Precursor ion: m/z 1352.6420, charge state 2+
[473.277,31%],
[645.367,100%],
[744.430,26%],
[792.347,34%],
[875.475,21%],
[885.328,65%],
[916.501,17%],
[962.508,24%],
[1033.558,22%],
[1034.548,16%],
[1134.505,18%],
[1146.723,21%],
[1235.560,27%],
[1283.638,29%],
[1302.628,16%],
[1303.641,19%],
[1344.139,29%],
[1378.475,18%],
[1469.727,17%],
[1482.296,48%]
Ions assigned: 645.367 -> y6; 792.347 -> b8; 473.277 -> y4; 1344.139 -> prec-NH3(2+); 1283.638 -> y12; 1235.560 -> b12; 744.430 -> y7; 962.508 -> y9; 1033.558 -> y10; 875.475 -> y8; 1134.505 -> b11; 1469.727 -> y13
Ranking: {"DTGFSQGVNDLTWSYASMVTANLAR": "fairly high, 90%"}
Molecular formula: C117H178N32O40S | Theoretical neutral mass: 2703.2599 Da | Precursor error: +3.5 ppm | Matched intensity: 63% | Cleavages seen: 10 of 24 | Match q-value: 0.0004 | Precursor neutral mass: 2703.269 Da | Order not shown by the fragments: D1-V8, N9-L11, S14-Y15, T20-A21, N22-R25

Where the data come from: Taxon: Pythium sp. PV So7. Conditions of this sample: strain: Pi-S; material: cell-free culture filtrate; medium: Sabouraud dextrose broth; time: 7 days; treatment: 37 °C (body temperature). Protease for the digest: trypsin. Source instrument: Bruker Daltonics micrOTOF series.